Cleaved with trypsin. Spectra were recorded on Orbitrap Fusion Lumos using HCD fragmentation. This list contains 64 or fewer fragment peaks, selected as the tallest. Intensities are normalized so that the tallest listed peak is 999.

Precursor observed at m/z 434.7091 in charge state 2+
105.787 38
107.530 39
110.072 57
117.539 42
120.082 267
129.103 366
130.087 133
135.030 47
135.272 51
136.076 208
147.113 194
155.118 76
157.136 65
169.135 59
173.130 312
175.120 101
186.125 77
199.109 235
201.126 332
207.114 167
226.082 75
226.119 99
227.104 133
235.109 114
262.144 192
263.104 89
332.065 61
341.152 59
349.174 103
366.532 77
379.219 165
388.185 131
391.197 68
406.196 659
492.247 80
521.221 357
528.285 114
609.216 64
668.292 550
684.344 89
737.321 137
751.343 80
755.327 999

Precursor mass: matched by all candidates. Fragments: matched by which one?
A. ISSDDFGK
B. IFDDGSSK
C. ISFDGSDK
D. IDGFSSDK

Answer: C
A count of matched b and y ions gives 4 for A, 2 for B, 8 for C and 4 for D.

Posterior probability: 99%
Ion assignments: 147.113 = y1 | 262.144 = y2 | 349.174 = y3 | 406.196 = y4 | 521.221 = y5 | 668.292 = y6 | 755.327 = y7 | 201.126 = b2 | 129.103 = y1-H2O | 130.087 = y1-NH3 | 388.185 = y4-H2O | 737.321 = y7-H2O | 173.130 = a2 | 207.114 = internal-SF-CO | 235.109 = internal-SF | 263.104 = internal-FD | 120.082 = imm(F)